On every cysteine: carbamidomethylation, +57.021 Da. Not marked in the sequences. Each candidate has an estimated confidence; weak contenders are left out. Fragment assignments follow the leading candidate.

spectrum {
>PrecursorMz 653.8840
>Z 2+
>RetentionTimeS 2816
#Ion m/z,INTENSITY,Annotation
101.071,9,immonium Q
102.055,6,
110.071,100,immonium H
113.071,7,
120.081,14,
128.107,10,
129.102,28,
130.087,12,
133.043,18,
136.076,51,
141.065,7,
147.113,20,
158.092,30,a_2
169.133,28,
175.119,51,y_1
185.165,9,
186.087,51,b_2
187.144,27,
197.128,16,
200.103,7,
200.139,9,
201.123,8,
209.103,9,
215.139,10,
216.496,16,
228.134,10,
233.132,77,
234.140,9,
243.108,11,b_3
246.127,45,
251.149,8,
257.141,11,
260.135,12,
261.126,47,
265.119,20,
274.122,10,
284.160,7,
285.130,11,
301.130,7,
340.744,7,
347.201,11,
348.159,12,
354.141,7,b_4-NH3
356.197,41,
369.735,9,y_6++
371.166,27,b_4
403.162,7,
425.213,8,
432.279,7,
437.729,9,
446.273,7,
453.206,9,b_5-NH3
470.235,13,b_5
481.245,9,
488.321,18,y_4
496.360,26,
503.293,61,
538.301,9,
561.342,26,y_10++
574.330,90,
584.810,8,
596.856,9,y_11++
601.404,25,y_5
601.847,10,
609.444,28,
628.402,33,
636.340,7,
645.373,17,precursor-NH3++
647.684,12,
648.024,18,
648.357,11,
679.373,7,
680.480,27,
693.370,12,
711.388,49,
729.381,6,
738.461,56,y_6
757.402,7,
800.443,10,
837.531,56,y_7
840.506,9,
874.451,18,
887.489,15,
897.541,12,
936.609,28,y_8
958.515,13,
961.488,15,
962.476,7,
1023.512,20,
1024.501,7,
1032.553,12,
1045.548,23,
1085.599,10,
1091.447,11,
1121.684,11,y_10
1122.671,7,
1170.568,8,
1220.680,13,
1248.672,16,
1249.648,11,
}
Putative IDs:
* NAGQVVHLTLVR (99%)
Molecular formula: C57H99N19O16
Precursor error: +1.3 ppm
Share of listed intensity explained: 29%
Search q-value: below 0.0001
From protein: InaD-like protein (Patj, Q63ZW7)
Position in protein: 440-451
Neutral mass: 1305.753 Da

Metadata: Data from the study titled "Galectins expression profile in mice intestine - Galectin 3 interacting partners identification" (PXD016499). organism=Mus musculus. Recorded for this sample: strain: C57BL/6; material: jejunum enterocytes. enzyme=trypsin. MS/MS fragmentation: HCD.